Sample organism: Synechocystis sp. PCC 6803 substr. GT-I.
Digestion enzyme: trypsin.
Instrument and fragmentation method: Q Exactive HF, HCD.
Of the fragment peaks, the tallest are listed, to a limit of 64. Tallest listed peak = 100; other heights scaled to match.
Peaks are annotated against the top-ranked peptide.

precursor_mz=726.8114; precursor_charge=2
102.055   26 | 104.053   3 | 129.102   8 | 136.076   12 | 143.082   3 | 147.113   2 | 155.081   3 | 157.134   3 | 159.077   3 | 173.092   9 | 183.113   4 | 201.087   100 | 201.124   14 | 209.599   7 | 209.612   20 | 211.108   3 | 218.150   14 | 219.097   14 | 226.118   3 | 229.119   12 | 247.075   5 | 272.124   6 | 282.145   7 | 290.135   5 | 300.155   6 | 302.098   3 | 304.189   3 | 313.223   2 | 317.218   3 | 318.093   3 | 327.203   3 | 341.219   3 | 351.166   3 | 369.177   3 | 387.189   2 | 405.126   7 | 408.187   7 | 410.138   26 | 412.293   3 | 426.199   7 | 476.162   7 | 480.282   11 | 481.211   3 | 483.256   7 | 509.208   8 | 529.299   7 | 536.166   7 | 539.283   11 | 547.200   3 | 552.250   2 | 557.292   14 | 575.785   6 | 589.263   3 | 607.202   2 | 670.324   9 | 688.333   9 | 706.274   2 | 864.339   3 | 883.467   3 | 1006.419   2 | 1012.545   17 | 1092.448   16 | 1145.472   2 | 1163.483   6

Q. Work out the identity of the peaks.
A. 219.097 y2+ | 290.135 y3+ | 229.119 b2+ | 300.155 b3+ | 387.189 b4+ | 557.292 b6+ | 688.333 b7+ | 1092.448 b11+ | 1163.483 b12+ | 201.087 y2-H2O+ | 272.124 y3-H2O+ | 211.108 b2-H2O+ | 282.145 b3-H2O+ | 369.177 b4-H2O+ | 426.199 b5-H2O+ | 539.283 b6-H2O+ | 670.324 b7-H2O+ | 1145.472 b12-H2O+ | 102.055 a1+ | 201.124 a2+ | 529.299 a6+ | 143.082 AA internal | 159.077 AS internal | 302.098 DDA internal | 318.093 SDD internal | 405.126 SSDD internal | 104.053 M immonium

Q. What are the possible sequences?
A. EVASGLMSSDDAAEA (prob. 99%)

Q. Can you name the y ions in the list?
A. y2 and y3.

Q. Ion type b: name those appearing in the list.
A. b2, b3, b4, b6, b7, b11 and b12.

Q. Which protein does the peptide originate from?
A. Allophycocyanin alpha chain (apcA, Q01951), residues 135 to 149.